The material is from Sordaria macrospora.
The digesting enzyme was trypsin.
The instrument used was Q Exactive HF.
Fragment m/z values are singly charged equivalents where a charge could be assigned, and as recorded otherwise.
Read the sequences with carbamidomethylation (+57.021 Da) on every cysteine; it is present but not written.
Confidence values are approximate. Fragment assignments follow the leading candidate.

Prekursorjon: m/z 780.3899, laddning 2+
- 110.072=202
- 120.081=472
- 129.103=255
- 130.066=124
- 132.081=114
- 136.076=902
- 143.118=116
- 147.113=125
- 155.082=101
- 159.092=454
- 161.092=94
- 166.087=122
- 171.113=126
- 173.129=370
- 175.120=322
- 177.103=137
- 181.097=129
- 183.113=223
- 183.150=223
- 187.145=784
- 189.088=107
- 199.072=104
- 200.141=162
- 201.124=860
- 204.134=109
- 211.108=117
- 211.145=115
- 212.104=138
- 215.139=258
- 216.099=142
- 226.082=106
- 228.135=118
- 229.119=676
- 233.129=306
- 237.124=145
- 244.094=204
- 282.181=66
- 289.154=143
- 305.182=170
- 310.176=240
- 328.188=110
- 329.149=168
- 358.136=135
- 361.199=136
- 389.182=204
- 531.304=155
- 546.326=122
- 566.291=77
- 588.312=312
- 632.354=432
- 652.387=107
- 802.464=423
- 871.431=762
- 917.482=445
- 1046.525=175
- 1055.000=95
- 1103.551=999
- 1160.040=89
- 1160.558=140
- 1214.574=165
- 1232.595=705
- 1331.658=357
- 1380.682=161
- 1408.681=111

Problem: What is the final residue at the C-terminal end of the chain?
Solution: The residue is arginine (R).

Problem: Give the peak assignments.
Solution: 175.12 is y1; 361.20 is y2; 531.30 is y4; 632.35 is y5; 802.46 is y7; 917.48 is y8; 1046.53 is y9; 1103.55 is y10; 1232.60 is y11; 1331.66 is y12; 229.12 is b2; 328.19 is b3; 1214.57 is y11-H2O; 211.11 is b2-H2O; 310.18 is b3-H2O; 201.12 is a2; 143.12 is internal-GI-CO; 171.11 is internal-GI; 187.15 is internal-IT-CO; 215.14 is internal-IT; 159.09 is imm(W)

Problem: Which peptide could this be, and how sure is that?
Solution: EVVEGEDGITGLWR
Est. probability: 99%

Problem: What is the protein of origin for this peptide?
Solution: Peroxisomal adenine nucleotide transporter 1 (SMACR_06500, A0A8S8ZFH8), residues 168 to 181.